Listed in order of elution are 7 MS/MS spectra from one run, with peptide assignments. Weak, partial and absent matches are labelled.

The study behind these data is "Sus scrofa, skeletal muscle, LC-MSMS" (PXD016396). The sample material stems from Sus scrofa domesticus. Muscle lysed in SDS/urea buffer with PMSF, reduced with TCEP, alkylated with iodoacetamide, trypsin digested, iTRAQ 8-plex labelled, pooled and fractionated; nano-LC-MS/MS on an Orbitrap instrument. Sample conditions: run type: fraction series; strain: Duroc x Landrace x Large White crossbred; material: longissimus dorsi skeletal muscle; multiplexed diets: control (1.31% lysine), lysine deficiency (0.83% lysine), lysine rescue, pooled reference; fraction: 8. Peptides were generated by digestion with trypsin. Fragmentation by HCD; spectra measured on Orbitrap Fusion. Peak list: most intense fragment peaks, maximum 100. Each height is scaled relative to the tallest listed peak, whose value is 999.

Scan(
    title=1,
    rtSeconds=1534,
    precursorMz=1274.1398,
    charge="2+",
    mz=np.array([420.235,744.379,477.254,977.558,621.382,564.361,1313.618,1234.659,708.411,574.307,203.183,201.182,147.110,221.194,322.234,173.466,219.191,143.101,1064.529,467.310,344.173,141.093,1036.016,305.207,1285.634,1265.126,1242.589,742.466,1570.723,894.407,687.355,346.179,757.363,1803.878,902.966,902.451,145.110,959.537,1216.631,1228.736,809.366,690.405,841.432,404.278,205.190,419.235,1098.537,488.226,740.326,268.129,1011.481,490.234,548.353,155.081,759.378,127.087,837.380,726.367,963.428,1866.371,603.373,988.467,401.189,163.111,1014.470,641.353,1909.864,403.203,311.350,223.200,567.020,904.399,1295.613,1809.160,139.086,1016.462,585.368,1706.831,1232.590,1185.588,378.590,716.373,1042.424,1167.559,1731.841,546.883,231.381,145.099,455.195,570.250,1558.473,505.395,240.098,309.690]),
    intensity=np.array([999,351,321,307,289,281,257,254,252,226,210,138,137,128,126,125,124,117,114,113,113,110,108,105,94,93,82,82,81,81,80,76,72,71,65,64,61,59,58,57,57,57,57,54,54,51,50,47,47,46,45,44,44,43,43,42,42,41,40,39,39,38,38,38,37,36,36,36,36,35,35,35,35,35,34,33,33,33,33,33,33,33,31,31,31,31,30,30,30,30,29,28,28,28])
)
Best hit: (itraq8)-DGPP(ox)GPP(ox)GSSGAP(ox)GSP(ox)GVSGP(ox)K(itraq8) [0.75]
Measured neutral mass: 2546.265 Da
Ion assignments: y2 564.36; y3 621.38; y4 708.41; y7 977.56; y10 1234.66; y16 1706.83; y17 1803.88; y17++ 902.45; y20++ 1036.02; y21++ 1064.53; b1 420.24; b2 477.25; b3 574.31; b4 687.36; b5 744.38; b6 841.43; b8 1011.48; b9 1098.54; b10 1185.59; b11 1242.59; b12 1313.62; b15 1570.72; y3-H2O 603.37; y4-H2O 690.41; y7-H2O 959.54; y10-H2O 1216.63; y13-H2O++ 716.37; b5-H2O 726.37; b10-H2O 1167.56; b12-H2O 1295.61; a12 1285.63; precursor-H2O++ 1265.13; int(GP-CO) 127.09; int(GP) 155.08; int(GPP(ox)) 268.13

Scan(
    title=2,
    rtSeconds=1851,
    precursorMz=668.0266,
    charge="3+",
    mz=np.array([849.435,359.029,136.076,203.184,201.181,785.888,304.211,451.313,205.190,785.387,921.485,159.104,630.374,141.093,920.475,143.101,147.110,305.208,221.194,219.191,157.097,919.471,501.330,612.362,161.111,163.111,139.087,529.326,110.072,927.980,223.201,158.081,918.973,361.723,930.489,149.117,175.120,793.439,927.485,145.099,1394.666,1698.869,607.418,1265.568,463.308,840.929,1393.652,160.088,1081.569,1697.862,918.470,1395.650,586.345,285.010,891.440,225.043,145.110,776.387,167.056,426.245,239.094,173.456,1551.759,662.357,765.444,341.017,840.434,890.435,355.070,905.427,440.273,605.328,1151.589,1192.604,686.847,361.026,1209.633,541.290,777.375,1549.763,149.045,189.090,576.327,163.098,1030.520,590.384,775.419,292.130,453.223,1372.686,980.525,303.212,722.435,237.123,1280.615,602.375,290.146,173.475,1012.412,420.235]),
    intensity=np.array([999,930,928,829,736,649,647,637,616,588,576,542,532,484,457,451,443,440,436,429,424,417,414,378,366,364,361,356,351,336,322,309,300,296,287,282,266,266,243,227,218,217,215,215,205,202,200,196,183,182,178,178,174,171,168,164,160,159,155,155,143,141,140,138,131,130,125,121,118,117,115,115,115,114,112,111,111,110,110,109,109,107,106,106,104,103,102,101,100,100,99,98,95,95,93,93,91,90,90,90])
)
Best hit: (itraq8)-E(-h2o)LTYQTEEDRK(itraq8) [0.85]
Precursor mass error: -2.4 ppm | Explained intensity: 33% | Cleavages seen: 9 of 10 | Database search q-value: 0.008 | Measured neutral mass: 2001.058 Da | Stretches of unproven order: E1-L2
Ion assignments: y1 451.31; y2 607.42; y2++ 304.21; y3 722.44; y3++ 361.72; y4++ 426.25; y5 980.53; y6 1081.57; y6++ 541.29; y7 1209.63; y7++ 605.33; y8 1372.69; y8++ 686.85; b2 529.33; b3 630.37; b4 793.44; b5 921.49; b7 1151.59; b8 1280.62; b9 1395.65; b10 1551.76; b10++ 776.39; y2-NH3 590.38; y7-NH3 1192.60; y10-NH3++ 785.39; b3-H2O 612.36; b4-H2O 775.42; a2 501.33; a3 602.38; a4 765.44; precursor-NH3+++ 662.36; imm. Y 136.08; y10-NH3++ 13C 785.89

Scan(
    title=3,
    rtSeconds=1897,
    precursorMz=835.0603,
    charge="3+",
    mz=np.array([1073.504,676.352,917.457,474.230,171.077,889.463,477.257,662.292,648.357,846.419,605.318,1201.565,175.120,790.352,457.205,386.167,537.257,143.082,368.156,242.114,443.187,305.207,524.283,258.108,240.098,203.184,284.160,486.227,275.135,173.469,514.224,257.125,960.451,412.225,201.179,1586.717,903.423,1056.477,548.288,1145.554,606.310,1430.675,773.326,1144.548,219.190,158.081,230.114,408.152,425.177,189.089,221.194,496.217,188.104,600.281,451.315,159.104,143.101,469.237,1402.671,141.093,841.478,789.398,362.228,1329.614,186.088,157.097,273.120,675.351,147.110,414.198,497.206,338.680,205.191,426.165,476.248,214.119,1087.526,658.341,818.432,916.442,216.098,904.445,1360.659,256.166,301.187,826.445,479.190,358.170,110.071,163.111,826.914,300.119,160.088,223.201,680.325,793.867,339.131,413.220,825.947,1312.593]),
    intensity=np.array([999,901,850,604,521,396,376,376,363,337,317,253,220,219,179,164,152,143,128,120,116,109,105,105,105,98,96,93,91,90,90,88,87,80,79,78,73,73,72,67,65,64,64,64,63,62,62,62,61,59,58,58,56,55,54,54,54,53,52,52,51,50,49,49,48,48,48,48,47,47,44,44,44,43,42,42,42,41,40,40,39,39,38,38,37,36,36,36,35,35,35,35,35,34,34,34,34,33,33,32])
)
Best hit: (itraq8)-GDAGAP(ox)GAP(ox)GSQGAP(ox)GLQGMP(ox)GER [0.75]
Measured neutral mass: 2502.159 Da
Ion assignments: y1 175.12; y4 474.23; y6 662.29; y7 790.35; y8 903.42; y9 960.45; y10 1073.50; y10++ 537.26; y11 1144.55; y12 1201.57; y13 1329.61; y16 1586.72; y16++ 793.87; b1 362.23; b2 477.26; b3 548.29; b4 605.32; b5 676.35; b6 789.40; b7 846.42; b8 917.46; b10 1087.53; b14 1430.68; y4-NH3 457.21; y7-NH3 773.33; y10-NH3 1056.48; y13-NH3 1312.59; b5-H2O 658.34; a5 648.36; a7 818.43; a8 889.46; a14 1402.67; int(P(ox)G-CO) 143.08; int(P(ox)G) 171.08; int(QG) 186.09; int(SQ-CO) 188.10; int(SQ) 216.10; int(P(ox)GS-H2O) 240.10; int(GAP(ox)) 242.11; int(QGA) 257.13; int(P(ox)GS) 258.11; int(GSQ) 273.12; int(P(ox)GL) 284.16; int(P(ox)GE) 300.12; int(P(ox)GSQ) 386.17; int(P(ox)GSQG) 443.19; int(P(ox)GLQG) 469.24; int(P(ox)GSQGA) 514.22; int(P(ox)GLQGM) 600.28; y11 13C 1145.55

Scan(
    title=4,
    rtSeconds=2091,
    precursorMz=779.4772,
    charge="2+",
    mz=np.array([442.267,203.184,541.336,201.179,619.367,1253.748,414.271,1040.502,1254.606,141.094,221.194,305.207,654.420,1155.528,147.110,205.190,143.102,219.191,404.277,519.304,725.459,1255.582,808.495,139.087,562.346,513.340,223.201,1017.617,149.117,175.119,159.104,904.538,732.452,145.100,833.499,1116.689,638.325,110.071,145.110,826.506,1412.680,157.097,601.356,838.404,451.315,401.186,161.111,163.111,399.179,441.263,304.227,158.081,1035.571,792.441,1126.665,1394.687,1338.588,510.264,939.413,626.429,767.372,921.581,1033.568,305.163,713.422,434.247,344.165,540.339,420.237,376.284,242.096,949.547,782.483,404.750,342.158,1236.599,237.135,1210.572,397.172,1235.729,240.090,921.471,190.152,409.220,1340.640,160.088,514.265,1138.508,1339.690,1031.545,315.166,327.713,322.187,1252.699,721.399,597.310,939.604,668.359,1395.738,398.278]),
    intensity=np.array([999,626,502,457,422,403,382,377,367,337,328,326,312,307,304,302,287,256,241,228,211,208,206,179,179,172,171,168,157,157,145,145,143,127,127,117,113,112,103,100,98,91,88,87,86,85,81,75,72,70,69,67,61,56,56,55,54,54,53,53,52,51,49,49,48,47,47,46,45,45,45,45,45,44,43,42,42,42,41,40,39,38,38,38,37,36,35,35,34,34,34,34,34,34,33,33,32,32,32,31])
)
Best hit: (itraq8)-HVLATLGE(-h2o)K(itraq8) [0.90]
Precursor mass error: -6.5 ppm | Explained intensity: 33% | Cleavages seen: 8 of 8 | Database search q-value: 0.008 | Measured neutral mass: 1556.940 Da | Stretches of unproven order: none
Ion assignments: y1 451.32; y2 562.35; y3 619.37; y4 732.45; y5 833.50; y6 904.54; y7 1017.62; y8 1116.69; b1 442.27; b2 541.34; b3 654.42; b4 725.46; b5 826.51; y3-H2O 601.36; b5-H2O 808.50; b5-H2O++ 404.75; b6-H2O 921.58; a1 414.27; a2 513.34; a3 626.43; imm. H 110.07

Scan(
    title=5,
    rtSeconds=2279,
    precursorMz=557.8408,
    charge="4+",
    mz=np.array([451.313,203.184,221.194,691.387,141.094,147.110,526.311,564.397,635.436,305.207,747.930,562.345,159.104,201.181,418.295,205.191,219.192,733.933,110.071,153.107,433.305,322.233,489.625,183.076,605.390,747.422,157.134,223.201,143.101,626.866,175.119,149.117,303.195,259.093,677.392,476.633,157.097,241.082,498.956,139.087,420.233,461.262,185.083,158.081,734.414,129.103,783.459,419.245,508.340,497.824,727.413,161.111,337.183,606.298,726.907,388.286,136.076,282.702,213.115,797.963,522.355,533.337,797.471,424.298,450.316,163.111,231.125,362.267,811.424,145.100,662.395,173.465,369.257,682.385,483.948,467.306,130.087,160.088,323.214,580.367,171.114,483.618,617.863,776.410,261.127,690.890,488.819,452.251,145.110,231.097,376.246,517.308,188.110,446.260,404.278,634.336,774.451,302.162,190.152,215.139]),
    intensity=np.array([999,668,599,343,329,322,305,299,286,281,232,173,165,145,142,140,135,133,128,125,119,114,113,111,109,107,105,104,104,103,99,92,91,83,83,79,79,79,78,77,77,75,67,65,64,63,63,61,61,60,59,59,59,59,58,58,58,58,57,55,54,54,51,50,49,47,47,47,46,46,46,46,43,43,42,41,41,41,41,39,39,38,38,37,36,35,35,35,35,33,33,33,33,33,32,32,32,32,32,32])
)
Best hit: (itraq8)-KK(itraq8)EEEELVALK(itraq8) [0.70] or K(itraq8)K(itraq8)EEEELVALK(itraq8) [0.20]
The site of the modification is ambiguous.
Measured neutral mass: 2227.334 Da
Ion assignments (first sequence): y1 451.31; y2 564.40; y2++ 282.70; y3 635.44; y5++ 424.30; y6++ 488.82; y8++ 617.86; y9++ 682.39; b1 433.31; b3++ 497.82; b4++ 562.35; b5++ 626.87; b6++ 691.39; b6+++ 461.26; b7++ 747.93; b7+++ 498.96; b8++ 797.47

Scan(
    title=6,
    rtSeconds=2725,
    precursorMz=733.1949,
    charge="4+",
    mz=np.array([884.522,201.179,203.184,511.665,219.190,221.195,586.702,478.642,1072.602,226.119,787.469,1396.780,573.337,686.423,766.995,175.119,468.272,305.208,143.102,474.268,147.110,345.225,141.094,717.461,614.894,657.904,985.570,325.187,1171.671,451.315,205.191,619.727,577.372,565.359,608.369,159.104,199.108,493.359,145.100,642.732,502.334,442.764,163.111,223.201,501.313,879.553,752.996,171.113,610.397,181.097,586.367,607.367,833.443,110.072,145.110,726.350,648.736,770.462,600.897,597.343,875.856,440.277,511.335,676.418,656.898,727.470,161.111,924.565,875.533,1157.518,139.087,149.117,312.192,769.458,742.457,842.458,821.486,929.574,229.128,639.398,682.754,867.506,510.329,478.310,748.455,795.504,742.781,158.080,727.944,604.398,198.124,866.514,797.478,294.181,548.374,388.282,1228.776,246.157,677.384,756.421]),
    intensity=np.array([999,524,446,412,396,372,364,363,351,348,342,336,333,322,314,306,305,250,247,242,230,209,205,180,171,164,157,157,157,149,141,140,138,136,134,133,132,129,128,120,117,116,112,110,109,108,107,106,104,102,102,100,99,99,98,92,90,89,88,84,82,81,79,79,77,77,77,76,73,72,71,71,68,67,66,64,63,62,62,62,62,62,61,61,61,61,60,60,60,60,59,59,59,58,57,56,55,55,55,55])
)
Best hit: (itraq8)-YTK(itraq8)K(itraq8)VPQVSTPTLVEVAR picked at isotope +1 [0.99]
Explained intensity: 51% | Cleavages seen: 15 of 17 | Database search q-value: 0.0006 | Measured neutral mass: 2928.750 Da (M+1 peak) | Stretches of unproven order: T2-K3, P6-Q7
Ion assignments: y1 175.12; y2 246.16; y3 345.23; y4 474.27; y5 573.34; y6 686.42; y7 787.47; y8 884.52; y8++ 442.76; y9 985.57; y10 1072.60; y11 1171.67; y13 1396.78; b1 468.27; b3++ 501.31; b4++ 717.46; b4+++ 478.64; b5++ 767.00; b5+++ 511.67; b7++ 879.55; b7+++ 586.70; b8+++ 619.73; b9+++ 648.74; b12+++ 748.46; y2-NH3 229.13; y7-H2O 769.46; y8-H2O 866.51; y8-NH3 867.51; a1 440.28; int(VA) 171.11; int(TP-H2O) 181.10; int(PQ-CO) 198.12; int(TP) 199.11; int(PQ) 226.12; int(PTL-H2O) 294.18; int(PTL) 312.19; int(VPQ) 325.19; y7-H2O 13C 770.46

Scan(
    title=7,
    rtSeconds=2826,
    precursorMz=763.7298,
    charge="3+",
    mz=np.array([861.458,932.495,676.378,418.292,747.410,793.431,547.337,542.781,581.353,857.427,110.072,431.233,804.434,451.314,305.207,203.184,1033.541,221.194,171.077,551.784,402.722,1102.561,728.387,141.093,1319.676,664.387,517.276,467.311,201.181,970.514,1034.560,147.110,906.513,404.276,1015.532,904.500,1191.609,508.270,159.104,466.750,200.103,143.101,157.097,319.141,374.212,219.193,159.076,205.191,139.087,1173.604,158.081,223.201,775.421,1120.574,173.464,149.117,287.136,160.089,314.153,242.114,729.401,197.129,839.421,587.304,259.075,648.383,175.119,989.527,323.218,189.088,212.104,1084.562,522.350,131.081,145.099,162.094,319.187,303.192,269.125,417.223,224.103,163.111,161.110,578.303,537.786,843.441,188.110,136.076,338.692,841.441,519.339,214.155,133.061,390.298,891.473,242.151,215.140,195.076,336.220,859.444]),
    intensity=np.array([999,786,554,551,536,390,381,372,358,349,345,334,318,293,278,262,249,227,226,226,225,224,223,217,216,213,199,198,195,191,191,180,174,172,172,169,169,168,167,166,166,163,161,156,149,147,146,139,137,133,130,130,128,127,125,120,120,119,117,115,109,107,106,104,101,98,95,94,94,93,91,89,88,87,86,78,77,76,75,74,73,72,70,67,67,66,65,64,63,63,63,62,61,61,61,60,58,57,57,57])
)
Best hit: (itraq8)-LEEAGGATSAQIEM(diox)NK(itraq8) [0.90]
Precursor mass error: -4.5 ppm | Explained intensity: 40% | Cleavages seen: 14 of 15 | Measured neutral mass: 2288.168 Da | Stretches of unproven order: M14-N15
Ion assignments: y1 451.31; y3 728.39; y4 857.43; y5 970.51; b1 418.29; b2 547.34; b3 676.38; b4 747.41; b5 804.43; b6 861.46; b7 932.50; b8 1033.54; b9 1120.57; b10 1191.61; b11 1319.68; y4-H2O 839.42; b4-H2O 729.40; b6-H2O 843.44; b8-H2O 1015.53; b9-H2O 1102.56; b10-H2O 1173.60; a1 390.30; a2 519.34; a3 648.38; a7 904.50